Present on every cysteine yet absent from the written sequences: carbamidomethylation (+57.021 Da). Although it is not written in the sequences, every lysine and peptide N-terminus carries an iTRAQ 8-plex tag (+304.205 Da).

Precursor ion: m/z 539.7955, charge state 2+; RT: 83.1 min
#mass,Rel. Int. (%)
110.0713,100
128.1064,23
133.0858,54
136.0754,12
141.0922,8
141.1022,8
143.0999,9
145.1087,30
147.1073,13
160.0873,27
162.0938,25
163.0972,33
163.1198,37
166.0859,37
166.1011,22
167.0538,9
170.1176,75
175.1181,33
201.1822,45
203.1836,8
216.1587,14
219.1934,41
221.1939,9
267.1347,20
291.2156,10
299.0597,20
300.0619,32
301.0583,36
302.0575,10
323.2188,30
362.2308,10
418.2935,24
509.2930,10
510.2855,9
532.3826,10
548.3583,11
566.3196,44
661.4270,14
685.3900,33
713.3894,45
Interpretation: GFGFVTF (high)
Modified residues: only the fixed ones
Theoretical neutral mass: 1077.5802 Da
Precursor mass error: -3.5 ppm
Measured neutral mass: 1077.576 Da
Termini: one end was not made by the enzyme
Peak assignments:
713.3894,b4
566.3196,b3
166.0859,y1
685.3900,a4
267.1347,y2
362.2308,b1
509.2930,b2

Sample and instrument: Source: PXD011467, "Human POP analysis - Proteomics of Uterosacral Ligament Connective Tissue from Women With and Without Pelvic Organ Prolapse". The analysed material came from Homo sapiens. The sample: material: uterosacral ligament connective tissue. Cleaved with trypsin. Acquisition was done on Q Exactive.